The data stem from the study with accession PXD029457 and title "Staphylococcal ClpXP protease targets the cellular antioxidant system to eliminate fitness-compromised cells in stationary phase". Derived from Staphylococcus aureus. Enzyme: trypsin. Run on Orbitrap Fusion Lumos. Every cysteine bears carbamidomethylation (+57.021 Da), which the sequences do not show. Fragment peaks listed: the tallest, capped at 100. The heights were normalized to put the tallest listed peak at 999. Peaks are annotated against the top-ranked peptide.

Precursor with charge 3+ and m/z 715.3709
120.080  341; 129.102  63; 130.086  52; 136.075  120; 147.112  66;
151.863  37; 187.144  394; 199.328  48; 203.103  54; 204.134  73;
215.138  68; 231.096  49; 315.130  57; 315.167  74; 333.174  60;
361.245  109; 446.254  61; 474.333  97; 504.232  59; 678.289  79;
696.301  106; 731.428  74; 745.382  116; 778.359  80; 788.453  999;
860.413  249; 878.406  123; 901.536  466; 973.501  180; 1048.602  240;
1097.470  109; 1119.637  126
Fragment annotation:
147.112 → y1
361.245 → y3
474.333 → y4
731.428 → y6
788.453 → y7
901.536 → y8
1048.602 → y9
1119.637 → y10
203.103 → b2
696.301 → b6
129.102 → y1-H2O
130.086 → y1-NH3
678.289 → b6-H2O
878.406 → b8-H2O
187.144 → IT-CO internal
215.138 → IT internal
231.096 → TE internal
315.130 → GQE internal
120.080 → imm. F
136.075 → imm. Y
Assignment: TTYCGLVTEAFLGQEITLK (prob. 0.99)
Elemental formula: C96H154N22O31S
Precursor mass error: +1.8 ppm
Share of listed intensity explained: 76%
Bond coverage: 10 of 18
Protein match: Aspartate--tRNA ligase (aspS, P67014)
Species: Staphylococcus aureus
Measured neutral mass: 2143.091 Da
Order taken from the database: Y3-L6, V7-E9, Q14-E15, T17-L18